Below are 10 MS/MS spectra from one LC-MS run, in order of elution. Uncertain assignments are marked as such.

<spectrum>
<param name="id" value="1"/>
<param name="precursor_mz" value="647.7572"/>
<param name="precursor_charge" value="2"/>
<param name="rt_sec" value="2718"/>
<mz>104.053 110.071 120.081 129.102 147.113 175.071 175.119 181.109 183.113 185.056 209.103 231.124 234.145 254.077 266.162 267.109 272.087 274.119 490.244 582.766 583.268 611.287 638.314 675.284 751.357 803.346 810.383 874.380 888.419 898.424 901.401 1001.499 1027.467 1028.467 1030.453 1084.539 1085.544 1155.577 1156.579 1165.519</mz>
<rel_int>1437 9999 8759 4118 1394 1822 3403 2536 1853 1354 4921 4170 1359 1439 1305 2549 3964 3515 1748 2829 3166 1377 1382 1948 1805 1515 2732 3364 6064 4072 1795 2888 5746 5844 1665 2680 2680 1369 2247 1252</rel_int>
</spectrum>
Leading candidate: DSSMAQYM(ox)MSK
Confidence: low, 50%
Other contenders: DSSMAQYMM(ox)SK [low, 45%]
Interpreted peaks (first sequence): [(104.053, "imm(M)"), (129.102, "y1-H2O"), (147.113, "y1"), (175.071, "a2"), (185.056, "b2-H2O"), (234.145, "y2"), (272.087, "b3-H2O"), (611.287, "y5-CH4SO"), (675.284, "y5"), (803.346, "y6"), (810.383, "y7-CH4SO"), (874.380, "y7")]

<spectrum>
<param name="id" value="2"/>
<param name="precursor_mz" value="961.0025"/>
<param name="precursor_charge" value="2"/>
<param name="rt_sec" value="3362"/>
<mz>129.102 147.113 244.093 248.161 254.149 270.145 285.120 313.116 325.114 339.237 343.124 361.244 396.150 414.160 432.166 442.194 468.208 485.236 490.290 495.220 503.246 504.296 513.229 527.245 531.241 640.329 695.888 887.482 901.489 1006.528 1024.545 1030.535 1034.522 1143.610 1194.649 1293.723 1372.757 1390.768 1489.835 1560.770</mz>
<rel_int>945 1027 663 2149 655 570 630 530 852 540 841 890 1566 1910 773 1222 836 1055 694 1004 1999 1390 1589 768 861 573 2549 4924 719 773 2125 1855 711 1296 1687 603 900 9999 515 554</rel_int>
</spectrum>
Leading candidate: AN(deam)GTTVPVGVHPSNVEITK
Confidence: high, 85%
Bonds covered: 7 of 18 | Residues whose order the peaks leave open: A1-G3, T4-V10, P12-V15
Interpreted peaks: [(129.102, "y1-H2O"), (147.113, "y1"), (244.093, "b3"), (248.161, "y2"), (254.149, "int PVG"), (361.244, "y3"), (490.290, "y4"), (527.245, "b6-H2O"), (640.329, "int PSNVEI"), (887.482, "y8"), (1006.528, "y9-H2O"), (1024.545, "y9"), (1034.522, "b11"), (1560.770, "b16")]

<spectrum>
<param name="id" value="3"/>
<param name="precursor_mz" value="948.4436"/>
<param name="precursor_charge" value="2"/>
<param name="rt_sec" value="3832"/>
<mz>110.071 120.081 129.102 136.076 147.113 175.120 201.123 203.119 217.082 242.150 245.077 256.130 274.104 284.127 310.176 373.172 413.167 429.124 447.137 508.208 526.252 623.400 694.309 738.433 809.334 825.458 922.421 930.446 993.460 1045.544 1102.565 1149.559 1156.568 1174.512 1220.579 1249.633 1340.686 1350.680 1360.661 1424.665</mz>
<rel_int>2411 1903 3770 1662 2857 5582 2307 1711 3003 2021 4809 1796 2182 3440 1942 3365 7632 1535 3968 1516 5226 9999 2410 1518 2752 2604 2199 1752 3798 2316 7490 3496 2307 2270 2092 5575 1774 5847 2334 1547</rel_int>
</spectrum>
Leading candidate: VTGDVGM(ox)AGVAVDSVEDMK
Confidence: high, 90%
Bonds covered: 8 of 18 | Residues whose order the peaks leave open: V1-T2, G3-D4, G6-M7, G9-V10, V12-M18
Interpreted peaks: [(129.102, "y1-H2O"), (147.113, "y1"), (201.123, "b2"), (373.172, "b4"), (922.421, "y8"), (993.460, "y9"), (1149.559, "y11"), (1220.579, "y12"), (1424.665, "y14")]

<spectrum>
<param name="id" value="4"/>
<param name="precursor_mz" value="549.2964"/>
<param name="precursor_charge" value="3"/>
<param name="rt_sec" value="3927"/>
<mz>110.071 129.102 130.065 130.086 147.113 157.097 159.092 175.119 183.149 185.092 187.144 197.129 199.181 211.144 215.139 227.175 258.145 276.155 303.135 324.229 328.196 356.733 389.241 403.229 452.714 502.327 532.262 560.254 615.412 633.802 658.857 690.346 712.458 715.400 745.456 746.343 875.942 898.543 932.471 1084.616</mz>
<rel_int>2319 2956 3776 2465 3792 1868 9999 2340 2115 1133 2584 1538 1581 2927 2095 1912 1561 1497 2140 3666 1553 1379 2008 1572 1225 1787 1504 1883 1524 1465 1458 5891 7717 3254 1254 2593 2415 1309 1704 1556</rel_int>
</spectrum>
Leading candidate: SPTHHWWPLLLEK picked at isotope +2
Confidence: very high, 99%
Bonds covered: 9 of 12 | Residues whose order the peaks leave open: S1-P2, T3-H5
Interpreted peaks: [(110.071, "imm(H)"), (129.102, "y1-H2O"), (130.086, "y1-NH3"), (147.113, "y1"), (157.097, "a2"), (159.092, "imm(W)"), (183.149, "int PL-CO"), (185.092, "b2"), (199.181, "int LL-CO"), (211.144, "int PL"), (227.175, "int LL"), (258.145, "a3"), (276.155, "y2"), (324.229, "int PLL"), (356.733, "y6 2+"), (389.241, "y3"), (502.327, "y4"), (532.262, "a5"), (560.254, "b5"), (615.412, "y5"), (712.458, "y6"), (746.343, "b6"), (898.543, "y7"), (1084.616, "y8")]

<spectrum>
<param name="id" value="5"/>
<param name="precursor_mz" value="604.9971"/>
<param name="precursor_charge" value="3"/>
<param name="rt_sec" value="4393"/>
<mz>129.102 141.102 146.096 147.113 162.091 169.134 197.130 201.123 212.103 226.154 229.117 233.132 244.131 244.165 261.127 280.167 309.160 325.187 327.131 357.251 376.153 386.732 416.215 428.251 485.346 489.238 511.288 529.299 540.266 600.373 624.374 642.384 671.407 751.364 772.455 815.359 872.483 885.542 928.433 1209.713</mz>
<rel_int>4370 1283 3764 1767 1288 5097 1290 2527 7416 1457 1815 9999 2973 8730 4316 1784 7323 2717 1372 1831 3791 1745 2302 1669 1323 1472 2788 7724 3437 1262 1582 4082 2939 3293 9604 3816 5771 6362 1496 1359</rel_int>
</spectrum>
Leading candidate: M(ox)LN(deam)LDPNILTADKLPK
Confidence: very high, 99%
Bonds covered: 13 of 15 | Residues whose order the peaks leave open: M1-L2, P6-N7
Interpreted peaks: [(129.102, "y1-H2O"), (147.113, "y1"), (197.130, "b2-CH4SO"), (201.123, "int LN(deam)-CO"), (212.103, "int PN"), (226.154, "y2-H2O"), (229.117, "int LN(deam)"), (233.132, "a2"), (244.131, "int DK"), (244.165, "y2"), (261.127, "b2"), (325.187, "int PNI"), (327.131, "int DPN"), (357.251, "y3"), (376.153, "b3"), (386.732, "y7 2+"), (416.215, "int TADK"), (428.251, "int ADKL"), (485.346, "y4"), (489.238, "b4"), (540.266, "b5-CH4SO"), (600.373, "y5"), (671.407, "y6"), (751.364, "b7-CH4SO"), (772.455, "y7"), (815.359, "b7"), (885.542, "y8"), (928.433, "b8"), (1209.713, "y11")]

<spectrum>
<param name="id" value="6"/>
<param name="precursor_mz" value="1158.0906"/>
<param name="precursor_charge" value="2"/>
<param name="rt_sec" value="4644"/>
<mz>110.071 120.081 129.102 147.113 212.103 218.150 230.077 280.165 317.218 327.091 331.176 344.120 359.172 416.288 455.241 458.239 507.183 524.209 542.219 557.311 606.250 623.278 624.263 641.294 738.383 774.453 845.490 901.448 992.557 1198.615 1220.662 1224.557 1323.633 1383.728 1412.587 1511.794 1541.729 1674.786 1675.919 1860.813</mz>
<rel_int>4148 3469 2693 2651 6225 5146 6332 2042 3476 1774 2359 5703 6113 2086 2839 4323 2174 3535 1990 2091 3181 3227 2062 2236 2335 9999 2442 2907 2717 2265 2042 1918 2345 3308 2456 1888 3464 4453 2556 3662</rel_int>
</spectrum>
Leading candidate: NN(deam)NPTVYKYEVFAPNFVVAK
Confidence: moderate, 65%
Other contenders: N(deam)NNPTVYKYEVFAPNFVVAK [very low, 35%]
Interpreted peaks (first sequence): [(120.081, "imm(F)"), (129.102, "y1-H2O"), (147.113, "y1"), (212.103, "int NP"), (218.150, "y2"), (230.077, "b2"), (317.218, "y3"), (327.091, "b3-NH3"), (344.120, "b3"), (359.172, "int PNF"), (416.288, "y4"), (458.239, "int PNFV"), (524.209, "b5-H2O"), (542.219, "b5"), (557.311, "int PNFVV"), (623.278, "b6-H2O"), (624.263, "b6-NH3"), (641.294, "b6"), (774.453, "y7"), (845.490, "y8"), (992.557, "y9"), (1220.662, "y11"), (1224.557, "b10"), (1323.633, "b11"), (1383.728, "y12"), (1541.729, "b13")]

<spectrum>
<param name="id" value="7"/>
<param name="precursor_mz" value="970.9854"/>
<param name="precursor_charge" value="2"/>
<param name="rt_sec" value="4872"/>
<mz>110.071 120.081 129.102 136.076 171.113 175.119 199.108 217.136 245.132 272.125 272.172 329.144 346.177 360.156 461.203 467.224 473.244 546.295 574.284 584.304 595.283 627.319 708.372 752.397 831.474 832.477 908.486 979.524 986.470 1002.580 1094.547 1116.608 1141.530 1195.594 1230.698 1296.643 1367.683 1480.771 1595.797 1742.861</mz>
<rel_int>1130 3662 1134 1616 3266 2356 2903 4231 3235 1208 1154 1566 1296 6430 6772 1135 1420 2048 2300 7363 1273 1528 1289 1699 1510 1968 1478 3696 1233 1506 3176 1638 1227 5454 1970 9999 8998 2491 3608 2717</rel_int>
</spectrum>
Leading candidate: MIVNDLLWSDPAPPDQK picked at isotope +2
Confidence: low, 55%
Interpreted peaks: [(129.102, "y1-H2O"), (217.136, "a2"), (245.132, "b2"), (584.304, "y5"), (627.319, "y11 2+"), (752.397, "y7"), (1595.797, "y14")]

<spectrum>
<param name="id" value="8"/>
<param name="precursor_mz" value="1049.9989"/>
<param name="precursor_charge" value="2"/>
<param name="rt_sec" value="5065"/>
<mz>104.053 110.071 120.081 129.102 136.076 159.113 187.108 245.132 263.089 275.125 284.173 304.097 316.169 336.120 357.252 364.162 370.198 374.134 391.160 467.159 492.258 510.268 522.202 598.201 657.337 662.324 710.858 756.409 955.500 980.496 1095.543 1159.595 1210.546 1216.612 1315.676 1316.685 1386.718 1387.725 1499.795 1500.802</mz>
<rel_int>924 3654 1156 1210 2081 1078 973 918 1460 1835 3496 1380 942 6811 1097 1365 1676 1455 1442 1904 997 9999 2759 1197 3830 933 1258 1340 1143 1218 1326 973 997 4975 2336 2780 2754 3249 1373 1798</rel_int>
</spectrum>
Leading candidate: YGEMMLGVGGFAQVFPEHK picked at isotope +2
Confidence: high, 90%
Bonds covered: 8 of 18 | Residues whose order the peaks leave open: Y1-G7, G10-F11, A12-Q13, P16-E17, H18-K19
Interpreted peaks: [(104.053, "imm(M)"), (110.071, "imm(H)"), (120.081, "imm(F)"), (129.102, "y1-H2O"), (136.076, "imm(Y)"), (245.132, "int ML"), (263.089, "int MM"), (284.173, "y2"), (364.162, "int PEH"), (492.258, "y4-H2O"), (510.268, "y4"), (657.337, "y5"), (756.409, "y6"), (955.500, "y8"), (1159.595, "y10"), (1216.612, "y11"), (1315.676, "y12"), (1316.685, "y12 isotope")]

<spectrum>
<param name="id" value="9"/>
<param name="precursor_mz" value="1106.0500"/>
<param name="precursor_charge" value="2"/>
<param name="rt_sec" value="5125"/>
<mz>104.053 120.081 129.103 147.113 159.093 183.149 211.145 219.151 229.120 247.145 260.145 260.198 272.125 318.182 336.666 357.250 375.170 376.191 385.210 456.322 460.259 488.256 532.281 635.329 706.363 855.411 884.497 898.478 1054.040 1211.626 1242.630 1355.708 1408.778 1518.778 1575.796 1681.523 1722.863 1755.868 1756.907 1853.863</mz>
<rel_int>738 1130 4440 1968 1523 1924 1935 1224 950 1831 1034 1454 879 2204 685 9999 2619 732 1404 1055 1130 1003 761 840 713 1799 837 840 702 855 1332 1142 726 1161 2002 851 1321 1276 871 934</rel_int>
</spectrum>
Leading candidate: MKDLFGYLDENGQGWVPLK picked at isotope +1
Confidence: very high, 99%
Bonds covered: 12 of 18 | Residues whose order the peaks leave open: M1-K2, D9-N11, G12-W15
Interpreted peaks: [(104.053, "imm(M)"), (120.081, "imm(F)"), (129.103, "y1-H2O"), (147.113, "y1"), (159.093, "imm(W)"), (183.149, "int PL-CO"), (211.145, "int PL"), (229.120, "int DL"), (260.145, "b2"), (260.198, "y2"), (318.182, "int LFG"), (357.250, "y3"), (375.170, "b3"), (376.191, "int DLF"), (456.322, "y4"), (460.259, "a4"), (488.256, "b4"), (635.329, "b5"), (855.411, "b7"), (884.497, "y8"), (1242.630, "y11"), (1355.708, "y12"), (1518.778, "y13"), (1575.796, "y14"), (1722.863, "y15"), (1853.863, "b16")]

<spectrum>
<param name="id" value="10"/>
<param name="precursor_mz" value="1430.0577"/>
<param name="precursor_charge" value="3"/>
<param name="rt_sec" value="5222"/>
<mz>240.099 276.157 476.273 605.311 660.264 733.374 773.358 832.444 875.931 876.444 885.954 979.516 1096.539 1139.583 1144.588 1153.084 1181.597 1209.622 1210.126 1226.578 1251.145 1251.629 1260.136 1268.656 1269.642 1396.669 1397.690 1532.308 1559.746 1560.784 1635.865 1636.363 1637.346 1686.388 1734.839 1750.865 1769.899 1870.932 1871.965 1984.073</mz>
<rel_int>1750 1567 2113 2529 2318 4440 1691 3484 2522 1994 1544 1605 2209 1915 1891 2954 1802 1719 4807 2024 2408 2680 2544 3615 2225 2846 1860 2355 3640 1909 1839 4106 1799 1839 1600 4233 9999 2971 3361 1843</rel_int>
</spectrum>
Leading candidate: EQGFDTLQVHAGVRPDPITGAILTPIYQSTTFVQESIEK picked at isotope +2
Confidence: high, 85%
Bonds covered: 14 of 38 | Residues whose order the peaks leave open: E1-A11, G12-D16, P17-L23, P25-I26, S36-I37, E38-K39
Interpreted peaks: [(240.099, "b2-H2O"), (276.157, "y2"), (476.273, "y4"), (605.311, "y5"), (660.264, "b6-H2O"), (733.374, "y6"), (773.358, "b7-H2O"), (832.444, "y7"), (875.931, "b16 2+"), (876.444, "y15-H2O 2+"), (979.516, "y8"), (1181.597, "y10"), (1226.578, "b11"), (1251.629, "y11-NH3"), (1268.656, "y11"), (1396.669, "y12"), (1559.746, "y13"), (1750.865, "b16"), (1769.899, "y15"), (1870.932, "y16")]

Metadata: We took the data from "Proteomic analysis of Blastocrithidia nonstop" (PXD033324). Cell pellets lysed in SDT buffer, FASP digestion with trypsin; nanoLC on C18 (100 min gradient) coupled to an Orbitrap Elite, data-dependent top 10 HCD MS/MS. Recorded for this sample: organism: Blastocrithidia nonstop; strain: p57; material: cells; extract: tryptic peptides (FASP). The digest was prepared with trypsin. Spectra were acquired by HCD fragmentation; the instrument was LTQ Orbitrap Elite.